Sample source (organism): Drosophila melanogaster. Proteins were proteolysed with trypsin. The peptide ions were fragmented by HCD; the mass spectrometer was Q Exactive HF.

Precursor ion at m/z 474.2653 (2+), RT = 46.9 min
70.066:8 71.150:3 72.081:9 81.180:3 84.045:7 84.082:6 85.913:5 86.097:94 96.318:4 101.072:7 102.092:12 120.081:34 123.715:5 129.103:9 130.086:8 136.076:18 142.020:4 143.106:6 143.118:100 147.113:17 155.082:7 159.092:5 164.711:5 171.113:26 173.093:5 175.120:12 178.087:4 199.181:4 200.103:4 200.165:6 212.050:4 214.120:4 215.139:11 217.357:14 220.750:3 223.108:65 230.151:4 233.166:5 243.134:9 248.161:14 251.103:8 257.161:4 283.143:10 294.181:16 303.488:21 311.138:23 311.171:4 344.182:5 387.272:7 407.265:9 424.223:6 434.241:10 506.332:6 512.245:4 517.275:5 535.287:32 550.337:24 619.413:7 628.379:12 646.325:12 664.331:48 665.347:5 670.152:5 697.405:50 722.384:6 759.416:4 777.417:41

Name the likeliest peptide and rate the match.
GLLETWTK, probability 99%

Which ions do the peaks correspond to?
m/z 143.118: a2
m/z 86.097: L/I immonium
m/z 664.331: y5
m/z 777.417: y6
m/z 535.287: y4
m/z 171.113: b2
m/z 147.113: y1
m/z 248.161: y2
m/z 646.325: y5-H2O
m/z 215.139: internal LE-CO
m/z 434.241: y3
m/z 243.134: internal LE
m/z 129.103: y1-H2O
m/z 130.086: y1-NH3
m/z 84.045: E-H2O immonium
m/z 84.082: K-NH3 immonium
m/z 159.092: W immonium
m/z 344.182: internal LET
m/z 517.275: y4-H2O
m/z 230.151: y2-H2O

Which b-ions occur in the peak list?
b2.

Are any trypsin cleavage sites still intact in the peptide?
No missed cleavages.

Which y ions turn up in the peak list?
y1, y2, y3, y4, y5 and y6.

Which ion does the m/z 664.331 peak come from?
m/z 664.331 is identified as y5, representing the last 5 residues (ETWTK), charge 1+.